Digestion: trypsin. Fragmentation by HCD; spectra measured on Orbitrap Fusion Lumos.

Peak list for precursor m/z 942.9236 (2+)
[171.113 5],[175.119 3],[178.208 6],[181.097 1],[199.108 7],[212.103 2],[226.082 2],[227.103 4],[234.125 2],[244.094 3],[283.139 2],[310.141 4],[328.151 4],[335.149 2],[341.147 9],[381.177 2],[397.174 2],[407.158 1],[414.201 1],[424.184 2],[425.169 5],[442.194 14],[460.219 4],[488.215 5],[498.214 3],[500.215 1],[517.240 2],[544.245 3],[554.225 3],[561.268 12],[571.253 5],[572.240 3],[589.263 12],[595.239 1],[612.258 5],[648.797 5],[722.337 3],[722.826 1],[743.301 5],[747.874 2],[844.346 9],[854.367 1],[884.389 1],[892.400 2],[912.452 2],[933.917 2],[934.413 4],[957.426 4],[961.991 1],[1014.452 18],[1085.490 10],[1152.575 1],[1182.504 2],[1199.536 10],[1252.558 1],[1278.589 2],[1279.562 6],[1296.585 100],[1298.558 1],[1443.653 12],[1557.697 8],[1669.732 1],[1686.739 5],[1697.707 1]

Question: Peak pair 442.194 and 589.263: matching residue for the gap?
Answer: The difference is 147.069, which corresponds to phenylalanine (F), residue mass 147.068.

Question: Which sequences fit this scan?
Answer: TPENFPNAGLTMNYC(cam)R
Confidence: 99%
Other contenders: none found

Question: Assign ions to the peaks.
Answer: y1 at 175.119; y2 at 335.149; y3 at 498.214; y4 at 612.258; y5 at 743.301; y6 at 844.346; y7 at 957.426; y8 at 1014.452; y9 at 1085.490; y10 at 1199.536; y11 at 1296.585; y11^2 at 648.797; y12 at 1443.653; y12^2 at 722.337; y13 at 1557.697; y14 at 1686.739; y15^2 at 892.400; b2 at 199.108; b3 at 328.151; b4 at 442.194; b5 at 589.263; y10-17 at 1182.504; y11-17 at 1279.562; b2-18 at 181.097; b3-18 at 310.141; b4-18 at 424.184; b4-17 at 425.169; b5-18 at 571.253; b5-17 at 572.240; b8-17 at 854.367; a2 at 171.113; a4 at 414.201; a5 at 561.268; p-18^2 at 933.917; p-17^2 at 934.413; PN internal at 212.103; EN-18 internal at 226.082; PE internal at 227.103; EN internal at 244.094; PNA internal at 283.139; PEN internal at 341.147; PENF internal at 488.215

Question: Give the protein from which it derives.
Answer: Plasminogen (PLG, P12545), residues 412 to 427.

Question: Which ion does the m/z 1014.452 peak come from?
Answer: Identity of m/z 1014.452: y8 - the last 8 residues (GLTMNYCR), charge 1+.

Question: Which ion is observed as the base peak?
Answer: m/z 1296.585 = y11; the last 11 residues (PNAGLTMNYCR), charge 1+.